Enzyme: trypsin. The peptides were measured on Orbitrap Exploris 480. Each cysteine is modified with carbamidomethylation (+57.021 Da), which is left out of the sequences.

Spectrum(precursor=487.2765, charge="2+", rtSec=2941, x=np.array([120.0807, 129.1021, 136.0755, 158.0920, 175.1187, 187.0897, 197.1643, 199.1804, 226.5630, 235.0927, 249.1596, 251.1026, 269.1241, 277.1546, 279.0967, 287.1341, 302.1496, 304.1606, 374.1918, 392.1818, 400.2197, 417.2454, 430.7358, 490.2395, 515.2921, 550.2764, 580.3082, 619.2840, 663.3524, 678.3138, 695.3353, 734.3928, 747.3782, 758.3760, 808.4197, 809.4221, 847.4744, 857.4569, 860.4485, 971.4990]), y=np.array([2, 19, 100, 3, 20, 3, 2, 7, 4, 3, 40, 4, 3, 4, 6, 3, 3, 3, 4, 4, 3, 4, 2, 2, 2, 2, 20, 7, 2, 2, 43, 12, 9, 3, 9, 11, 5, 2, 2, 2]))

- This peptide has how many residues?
  7 residues long.

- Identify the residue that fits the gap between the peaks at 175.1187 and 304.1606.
  Delta = 129.0419; match: glutamate (E) (residue mass 129.0426).

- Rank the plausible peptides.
  #1 LLKEWER (confidence 99%)

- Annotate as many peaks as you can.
  175.1187,y(1)
747.3782,y(5)
199.1804,a(2)
619.2840,y(4)
374.1918,y(5)^2+
287.1341,y(2)-17
304.1606,y(2)
400.2197,b(6)^2+
158.0920,y(1)-17
490.2395,y(3)
430.7358,y(6)^2+

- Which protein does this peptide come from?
  Serine hydroxymethyltransferase (glyA, H9UAC1), residues 16 to 22.

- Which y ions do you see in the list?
  y1, y2, y3, y4, y5 and y6.

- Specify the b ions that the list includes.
  b6.

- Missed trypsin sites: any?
  Total missed: 1 (after K3).